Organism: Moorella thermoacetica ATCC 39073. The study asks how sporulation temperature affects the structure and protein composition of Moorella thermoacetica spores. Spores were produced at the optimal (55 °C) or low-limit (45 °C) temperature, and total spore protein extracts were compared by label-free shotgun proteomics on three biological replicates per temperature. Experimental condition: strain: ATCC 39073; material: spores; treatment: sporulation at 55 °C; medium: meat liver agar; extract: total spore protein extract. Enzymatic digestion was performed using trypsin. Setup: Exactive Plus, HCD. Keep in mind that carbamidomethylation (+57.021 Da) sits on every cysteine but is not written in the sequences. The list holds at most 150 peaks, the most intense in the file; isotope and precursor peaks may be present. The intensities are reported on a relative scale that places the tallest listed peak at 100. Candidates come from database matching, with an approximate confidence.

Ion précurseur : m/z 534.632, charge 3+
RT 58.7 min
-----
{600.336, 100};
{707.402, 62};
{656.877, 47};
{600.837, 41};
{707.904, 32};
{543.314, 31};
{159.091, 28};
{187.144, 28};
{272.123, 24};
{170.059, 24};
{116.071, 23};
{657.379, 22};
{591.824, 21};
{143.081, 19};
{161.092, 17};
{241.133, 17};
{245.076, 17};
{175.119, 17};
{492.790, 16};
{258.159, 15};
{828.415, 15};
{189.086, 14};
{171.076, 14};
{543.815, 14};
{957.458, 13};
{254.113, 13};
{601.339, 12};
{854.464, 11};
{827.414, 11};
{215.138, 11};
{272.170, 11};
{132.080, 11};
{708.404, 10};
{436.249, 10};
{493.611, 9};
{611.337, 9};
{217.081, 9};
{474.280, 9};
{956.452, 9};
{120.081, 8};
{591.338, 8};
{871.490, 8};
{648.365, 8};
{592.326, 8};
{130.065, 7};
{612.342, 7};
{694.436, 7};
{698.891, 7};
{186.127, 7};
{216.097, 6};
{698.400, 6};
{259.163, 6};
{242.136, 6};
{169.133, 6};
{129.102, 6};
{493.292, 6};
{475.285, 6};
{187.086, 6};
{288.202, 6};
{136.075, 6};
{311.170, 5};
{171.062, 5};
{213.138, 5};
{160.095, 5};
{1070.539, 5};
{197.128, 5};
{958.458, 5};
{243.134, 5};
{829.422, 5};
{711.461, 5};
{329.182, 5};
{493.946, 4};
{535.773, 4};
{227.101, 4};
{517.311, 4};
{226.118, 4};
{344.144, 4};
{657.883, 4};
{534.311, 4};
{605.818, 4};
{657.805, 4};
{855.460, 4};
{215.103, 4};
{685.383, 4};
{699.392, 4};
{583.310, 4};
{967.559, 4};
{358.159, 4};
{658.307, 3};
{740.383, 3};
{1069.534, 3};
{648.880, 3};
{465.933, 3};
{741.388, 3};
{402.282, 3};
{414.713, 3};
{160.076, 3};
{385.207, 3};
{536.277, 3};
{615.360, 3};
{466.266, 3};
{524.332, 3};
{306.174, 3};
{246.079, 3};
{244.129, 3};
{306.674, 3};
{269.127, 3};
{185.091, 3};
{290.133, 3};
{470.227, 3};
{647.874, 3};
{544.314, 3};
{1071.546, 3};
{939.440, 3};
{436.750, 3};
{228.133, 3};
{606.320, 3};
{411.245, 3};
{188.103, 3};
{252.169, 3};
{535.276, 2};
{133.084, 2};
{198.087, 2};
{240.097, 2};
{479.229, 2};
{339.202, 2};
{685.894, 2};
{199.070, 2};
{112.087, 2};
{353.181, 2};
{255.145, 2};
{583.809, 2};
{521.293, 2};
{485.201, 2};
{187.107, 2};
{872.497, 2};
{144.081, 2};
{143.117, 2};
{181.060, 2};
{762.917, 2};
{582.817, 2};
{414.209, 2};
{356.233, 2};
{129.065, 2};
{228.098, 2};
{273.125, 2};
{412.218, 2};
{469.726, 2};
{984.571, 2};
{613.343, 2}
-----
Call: STTLNTICGLLRPR
How sure: 99%
Modified residues: only the fixed ones
Elemental formula: C67H120N22O21S
Share of listed intensity explained: 56%
Backbone bonds with an ion: 9 of 13
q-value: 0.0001
Residues the ladder does not order: S1-T2, G9-R12
Peak labels:
* 112.087 = imm(R-17)
* 161.092 = a2
* 171.076 = b2-18
* 175.119 = y1
* 187.144 = int. TL-28
* 188.103 = int. NT-28
* 189.086 = b2
* 197.128 = int. TL-18
* 198.087 = int. NT-18
* 215.138 = int. TL
* 216.097 = int. NT
* 228.133 = int. LN
* 255.145 = y2-17
* 272.123 = b3-18
* 272.170 = y2
* 273.125 = b3-18 isotope
* 290.133 = b3
* 311.170 = int. TLN-18
* 329.182 = int. TLN
* 356.233 = y6^2+
* 385.207 = b4-18
* 411.245 = y3-17
* 436.249 = y7^2+
* 436.750 = y7^2+ isotope
* 492.790 = y8^2+
* 493.292 = y8^2+ isotope
* 524.332 = y4-17
* 543.314 = y9^2+
* 543.815 = y9^2+ isotope
* 544.314 = y9^2+ 2nd isotope
* 591.824 = y10-17^2+
* 592.326 = y10-17^2+ isotope
* 600.336 = y10^2+
* 600.837 = y10^2+ isotope
* 601.339 = y10^2+ 2nd isotope
* 647.874 = y11-18^2+
* 648.365 = y11-17^2+
* 656.877 = y11^2+
* 657.379 = y11^2+ isotope
* 657.883 = y11^2+ 2nd isotope
* 694.436 = y6-17
* 698.400 = y12-18^2+
* 698.891 = y12-17^2+
* 699.392 = y12-17^2+ isotope
* 707.402 = y12^2+
* 707.904 = y12^2+ isotope
* 708.404 = y12^2+ 2nd isotope
* 711.461 = y6
* 854.464 = y7-17
* 855.460 = y7-17 isotope
* 871.490 = y7
* 872.497 = y7 isotope
* 984.571 = y8
Probably co-isolated: WVDELESEHWLR (3+), giving y2 288.202, y3 474.280, y4 611.337, y5 740.383, y6 827.414, y7 956.452, y8 1069.534